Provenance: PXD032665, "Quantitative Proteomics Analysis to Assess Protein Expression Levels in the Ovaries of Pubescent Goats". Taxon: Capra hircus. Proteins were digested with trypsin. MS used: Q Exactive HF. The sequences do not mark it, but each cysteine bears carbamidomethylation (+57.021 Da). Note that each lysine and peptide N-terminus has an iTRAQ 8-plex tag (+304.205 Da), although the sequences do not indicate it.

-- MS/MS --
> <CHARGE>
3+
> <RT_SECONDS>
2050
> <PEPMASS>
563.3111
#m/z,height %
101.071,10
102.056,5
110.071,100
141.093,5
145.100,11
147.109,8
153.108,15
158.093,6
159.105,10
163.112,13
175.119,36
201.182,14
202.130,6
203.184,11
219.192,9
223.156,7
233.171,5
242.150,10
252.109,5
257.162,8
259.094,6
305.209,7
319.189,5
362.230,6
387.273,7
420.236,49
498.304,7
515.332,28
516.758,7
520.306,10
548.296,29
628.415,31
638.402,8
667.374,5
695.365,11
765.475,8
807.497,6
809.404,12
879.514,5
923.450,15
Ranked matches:
1) DQFNNHIQLVR, probability 0.99
Modifications: only the fixed ones
Formula: C67[13C]7H118N23[15N]O21
Error: +0.4 ppm
Intensity explained: 71%
Cleavages seen: 9 of 10
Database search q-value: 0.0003
Peaks accounted for: imm(H) at 110.071, b1 at 420.236, y1 at 175.119, y5 at 628.415, b2 at 548.296, y4 at 515.332, b5 at 923.450, b4 at 809.404, b3 at 695.365, imm(Q) at 101.071, int(IQ) at 242.150, a2 at 520.306, y2-17 at 257.162, y6 at 765.475, y3 at 387.273, y4-17 at 498.304, y1-17 at 158.093, y7 at 879.514, a3 at 667.374, int(NH) at 252.109